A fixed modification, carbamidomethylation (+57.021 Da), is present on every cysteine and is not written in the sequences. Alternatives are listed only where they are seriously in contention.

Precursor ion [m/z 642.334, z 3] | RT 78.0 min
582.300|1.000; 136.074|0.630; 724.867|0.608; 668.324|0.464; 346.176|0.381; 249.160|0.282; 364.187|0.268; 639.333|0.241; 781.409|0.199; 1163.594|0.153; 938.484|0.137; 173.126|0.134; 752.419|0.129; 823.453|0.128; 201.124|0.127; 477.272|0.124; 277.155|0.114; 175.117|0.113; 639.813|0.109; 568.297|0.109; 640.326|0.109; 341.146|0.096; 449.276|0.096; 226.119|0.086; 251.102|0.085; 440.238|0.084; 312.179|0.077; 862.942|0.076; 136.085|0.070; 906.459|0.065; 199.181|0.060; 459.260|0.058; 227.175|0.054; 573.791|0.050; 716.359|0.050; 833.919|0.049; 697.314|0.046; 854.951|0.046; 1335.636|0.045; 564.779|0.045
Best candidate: LSYILGDPQDALAQQHR (0.99)
Formula: C84H133N25O27; Intensity explained: 95%; Bonds covered: 15 of 16; Observed mass: 1923.980 Da; Residues whose order the peaks leave open: P8-Q9
Marked peaks: y1 = 175.117 | y2 = 312.179 | y3 = 440.238 | y4 = 568.297 | y5 = 639.333 | y6 = 752.419 | y7 = 823.453 | y8 = 938.484 | y10 = 1163.594 | y10++ = 582.300 | y11++ = 639.813 | y12 = 1335.636 | y12++ = 668.324 | y13++ = 724.867 | y14++ = 781.409 | y15++ = 862.942 | y16++ = 906.459 | b2 = 201.124 | b3 = 364.187 | b4 = 477.272 | y10-NH3++ = 573.791 | y13-NH3++ = 716.359 | b3-H2O = 346.176 | b4-H2O = 459.260 | a2 = 173.126 | a4 = 449.276 | int IL-CO = 199.181 | int PQ = 226.119 | int IL = 227.175 | int YI-CO = 249.160 | int SY = 251.102 | int YI = 277.155 | int DPQ = 341.146 | imm Y = 136.074

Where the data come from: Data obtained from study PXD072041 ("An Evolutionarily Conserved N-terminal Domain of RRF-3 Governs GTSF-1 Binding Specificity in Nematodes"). Species listed for the study: Caenorhabditis briggsae and Pristionchus pacificus. Sample conditions: material: whole animals (gravid adults); genotype: wild type; treatment: IgG control (rabbit IgG); time: adult; extract: immunoprecipitation. Peptides were generated by digestion with trypsin. Acquisition details: instrument Q Exactive Plus, fragmentation HCD.